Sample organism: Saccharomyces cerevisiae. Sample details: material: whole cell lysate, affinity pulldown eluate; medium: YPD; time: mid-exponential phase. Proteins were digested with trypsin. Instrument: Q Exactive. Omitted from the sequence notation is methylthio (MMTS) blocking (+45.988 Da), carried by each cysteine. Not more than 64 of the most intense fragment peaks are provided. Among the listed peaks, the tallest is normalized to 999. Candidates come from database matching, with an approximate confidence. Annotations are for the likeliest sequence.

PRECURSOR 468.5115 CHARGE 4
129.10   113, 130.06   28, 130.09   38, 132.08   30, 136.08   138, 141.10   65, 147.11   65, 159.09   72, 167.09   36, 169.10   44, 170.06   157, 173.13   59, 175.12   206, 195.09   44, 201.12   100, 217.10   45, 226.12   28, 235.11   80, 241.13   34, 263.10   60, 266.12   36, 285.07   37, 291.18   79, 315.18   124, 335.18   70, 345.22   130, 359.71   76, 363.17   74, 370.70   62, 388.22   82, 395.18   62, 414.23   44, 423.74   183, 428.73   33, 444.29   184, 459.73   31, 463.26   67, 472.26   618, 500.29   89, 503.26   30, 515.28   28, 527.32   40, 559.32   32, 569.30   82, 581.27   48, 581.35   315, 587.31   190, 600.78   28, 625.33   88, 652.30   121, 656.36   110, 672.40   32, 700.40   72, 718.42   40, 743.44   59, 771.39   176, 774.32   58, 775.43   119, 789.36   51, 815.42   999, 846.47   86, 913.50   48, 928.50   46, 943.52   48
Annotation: y1 = 175.12, y3 = 345.22, y4 = 444.29, y5 = 581.35, y5 2+ = 291.18, y6 2+ = 359.71, y7 = 775.43, y7 2+ = 388.22, y8 = 846.47, y8 2+ = 423.74, y9 = 943.52, y9 2+ = 472.26, y9 3+ = 315.18, b5 = 587.31, b6 = 700.40, b7 = 815.42, b8 = 928.50, b2-NH3 = 241.13, b5-H2O = 569.30, a5 = 559.32, a6 = 672.40, internal-PA-CO = 141.10, internal-GH-CO = 167.09, internal-PA = 169.10, internal-SL-CO = 173.13, internal-GH = 195.09, internal-SL = 201.12, internal-PAG = 226.12, internal-AGH = 266.12, internal-PAGH = 363.17
Leading candidate: TRLESLDIPAGHHVAVR (prob. 0.99)
Monoisotopic mass: 1870.0173 Da
Matched intensity: 65%
From protein: Plasma membrane-associated coenzyme Q6 reductase PGA3 (PGA3, Q12746)
Protein positions: 96-112
Neutral mass: 1870.017 Da
Order not fixed by the main ion series: T1-S5, A15-V16